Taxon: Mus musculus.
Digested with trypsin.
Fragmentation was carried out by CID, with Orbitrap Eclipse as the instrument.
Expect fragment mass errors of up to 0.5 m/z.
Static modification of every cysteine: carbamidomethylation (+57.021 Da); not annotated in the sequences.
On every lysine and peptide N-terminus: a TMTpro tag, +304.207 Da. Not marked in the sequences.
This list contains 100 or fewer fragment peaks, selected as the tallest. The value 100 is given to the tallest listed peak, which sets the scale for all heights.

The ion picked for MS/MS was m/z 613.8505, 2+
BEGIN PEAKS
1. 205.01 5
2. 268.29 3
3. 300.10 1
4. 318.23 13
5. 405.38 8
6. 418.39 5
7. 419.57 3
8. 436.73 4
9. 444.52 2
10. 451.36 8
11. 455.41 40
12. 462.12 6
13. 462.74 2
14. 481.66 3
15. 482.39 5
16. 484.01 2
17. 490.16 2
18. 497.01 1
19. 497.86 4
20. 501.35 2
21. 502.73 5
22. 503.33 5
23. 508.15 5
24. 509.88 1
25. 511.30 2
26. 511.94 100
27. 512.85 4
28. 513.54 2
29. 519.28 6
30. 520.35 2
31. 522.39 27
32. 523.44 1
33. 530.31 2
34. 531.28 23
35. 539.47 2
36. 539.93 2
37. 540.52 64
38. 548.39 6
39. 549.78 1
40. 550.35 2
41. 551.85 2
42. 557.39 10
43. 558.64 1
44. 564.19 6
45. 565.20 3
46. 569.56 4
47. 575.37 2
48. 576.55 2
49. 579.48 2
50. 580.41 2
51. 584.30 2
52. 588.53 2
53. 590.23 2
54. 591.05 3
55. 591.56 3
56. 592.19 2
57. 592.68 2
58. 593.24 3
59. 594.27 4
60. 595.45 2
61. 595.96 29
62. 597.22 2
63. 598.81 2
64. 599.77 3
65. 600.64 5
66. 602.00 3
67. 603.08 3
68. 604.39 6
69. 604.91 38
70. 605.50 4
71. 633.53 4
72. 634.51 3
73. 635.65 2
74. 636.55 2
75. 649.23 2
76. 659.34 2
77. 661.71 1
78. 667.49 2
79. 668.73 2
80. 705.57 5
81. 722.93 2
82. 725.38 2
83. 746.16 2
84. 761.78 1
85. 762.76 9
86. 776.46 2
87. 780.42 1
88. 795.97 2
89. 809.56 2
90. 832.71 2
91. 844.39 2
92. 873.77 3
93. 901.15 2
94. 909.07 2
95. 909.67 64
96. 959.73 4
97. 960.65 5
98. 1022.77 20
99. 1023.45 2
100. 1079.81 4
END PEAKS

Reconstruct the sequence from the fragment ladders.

With a charge of 2+, the precursor at m/z 613.8505 amounts to 1225.686 Da as a neutral molecule.

y-ion ladder, read starting at the C-terminus, from H2O plus a proton (19.018):
y? 318.23: +299.21 = tentatively L/I + W, order unknown
y? 522.39: +204.16 = tentatively F + G, or G + M(+15.99), order unknown
y? 809.56: +287.17 = tentatively M + R, or T + W, order unknown
Taking the last y ion from MH+ leaves 417.13 = L/I with the terminal +304.21

b fragments, read from the N-terminus, starting with one proton (1.007):
b1 418.39: +417.38 = L/I with the terminal +304.21
b? 705.57: +287.18 = tentatively M + R, or T + W, order unknown
b? 762.76: +57.19 = G
b? 909.67: +146.91 = F
b? 1022.77: +113.10 = L/I
b? 1079.81: +57.04 = G
Mass difference, last b ion to MH+ minus H2O: 128.87 = E

Result: L<gap 287.18>GFLGE, incomplete where a mass is shown. Leu and Ile weigh the same, so both are written L.

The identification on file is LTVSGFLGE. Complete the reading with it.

TVS weighs 287.148, for the gap of 287.18.
Whole peptide: calculated 1225.688 Da, measured 1225.686.

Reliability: 99%
Ion assignments:
b6	909.67
parent-H2O^2	604.91
y5	522.39
b7	1022.77
y3	318.23
b5	762.76
b4	705.57
b1	418.39
b8	1079.81
y8	809.56
y5 13C	523.44